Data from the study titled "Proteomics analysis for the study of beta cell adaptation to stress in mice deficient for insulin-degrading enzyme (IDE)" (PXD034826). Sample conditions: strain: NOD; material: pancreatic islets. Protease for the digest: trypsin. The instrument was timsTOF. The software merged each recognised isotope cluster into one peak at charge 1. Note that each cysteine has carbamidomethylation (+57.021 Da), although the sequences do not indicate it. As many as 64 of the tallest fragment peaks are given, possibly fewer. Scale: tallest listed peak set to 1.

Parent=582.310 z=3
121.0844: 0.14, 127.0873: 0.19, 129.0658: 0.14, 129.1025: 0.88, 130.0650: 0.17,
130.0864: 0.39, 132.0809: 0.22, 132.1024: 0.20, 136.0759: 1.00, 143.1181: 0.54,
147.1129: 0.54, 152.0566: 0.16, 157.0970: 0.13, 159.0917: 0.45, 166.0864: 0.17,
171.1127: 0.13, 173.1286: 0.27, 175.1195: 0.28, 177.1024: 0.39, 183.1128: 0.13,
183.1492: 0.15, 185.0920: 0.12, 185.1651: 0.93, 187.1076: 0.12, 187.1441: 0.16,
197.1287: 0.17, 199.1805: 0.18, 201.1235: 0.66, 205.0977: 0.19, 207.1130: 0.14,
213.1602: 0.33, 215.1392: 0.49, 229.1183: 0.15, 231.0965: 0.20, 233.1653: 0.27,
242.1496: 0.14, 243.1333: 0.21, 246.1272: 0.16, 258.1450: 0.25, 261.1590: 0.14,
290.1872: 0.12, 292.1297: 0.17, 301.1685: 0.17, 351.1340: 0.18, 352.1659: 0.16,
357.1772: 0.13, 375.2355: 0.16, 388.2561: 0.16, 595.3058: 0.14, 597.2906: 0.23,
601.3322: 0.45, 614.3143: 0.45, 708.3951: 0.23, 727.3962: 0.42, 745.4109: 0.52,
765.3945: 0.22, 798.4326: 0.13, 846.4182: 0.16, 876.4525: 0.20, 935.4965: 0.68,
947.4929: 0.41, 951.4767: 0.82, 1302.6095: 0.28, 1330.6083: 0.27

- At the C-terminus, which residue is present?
  Lysine, i.e. K.

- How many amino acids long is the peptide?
  A total of 15 residues.

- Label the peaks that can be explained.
  147.11 [y1 +K] | 388.26 [y3 +LQ] | 745.41 [y6 +DLE] | 876.45 [y7 +M] | 947.49 [y8 +A] | 258.15 [b2 +KE] | 614.31 [b5 +LEN] | 727.40 [b6 +L] | 798.43 [b7 +A] | 129.10 [y1-H2O] | 130.09 [y1-NH3] | 597.29 [b5-NH3] | 357.18 [int LEN]

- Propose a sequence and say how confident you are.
  KELENLAAMDLELQK
Probability: 0.99